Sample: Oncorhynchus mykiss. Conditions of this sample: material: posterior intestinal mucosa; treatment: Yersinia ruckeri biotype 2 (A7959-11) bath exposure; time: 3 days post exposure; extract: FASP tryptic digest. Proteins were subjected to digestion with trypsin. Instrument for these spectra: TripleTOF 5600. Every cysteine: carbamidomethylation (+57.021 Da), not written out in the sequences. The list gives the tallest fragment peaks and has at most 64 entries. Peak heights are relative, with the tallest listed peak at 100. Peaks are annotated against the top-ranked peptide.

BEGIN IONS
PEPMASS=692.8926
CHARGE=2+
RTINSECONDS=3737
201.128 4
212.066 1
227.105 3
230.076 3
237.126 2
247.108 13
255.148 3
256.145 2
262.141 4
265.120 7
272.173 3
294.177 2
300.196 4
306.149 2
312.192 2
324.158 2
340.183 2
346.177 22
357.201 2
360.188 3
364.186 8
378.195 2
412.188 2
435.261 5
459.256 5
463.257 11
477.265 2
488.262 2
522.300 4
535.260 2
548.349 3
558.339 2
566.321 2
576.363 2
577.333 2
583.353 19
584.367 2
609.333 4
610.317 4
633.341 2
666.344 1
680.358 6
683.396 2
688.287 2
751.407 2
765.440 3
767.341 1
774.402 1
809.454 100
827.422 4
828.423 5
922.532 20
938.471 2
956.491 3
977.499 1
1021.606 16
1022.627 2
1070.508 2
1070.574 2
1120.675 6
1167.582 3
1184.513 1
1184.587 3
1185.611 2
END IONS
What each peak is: 227.105 -> internal PE, 237.126 -> a2, 247.108 -> b2-H2O, 255.148 -> y2-NH3, 265.120 -> b2, 272.173 -> y2, 312.192 -> internal PLT, 324.158 -> internal PEP, 346.177 -> b3-H2O, 364.186 -> b3, 435.261 -> a4, 463.257 -> b4, 558.339 -> b5-H2O, 566.321 -> y5-NH3, 583.353 -> y5, 809.454 -> y7, 922.532 -> y8, 1021.606 -> y9, 1120.675 -> y10
Peptide: YTVVIPEPLTPR
Certainty: 99%
Alternatives: none
Elemental formula: C65H105N15O18; Precursor error: -4.0 ppm; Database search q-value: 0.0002; Precursor neutral mass: 1383.771 Da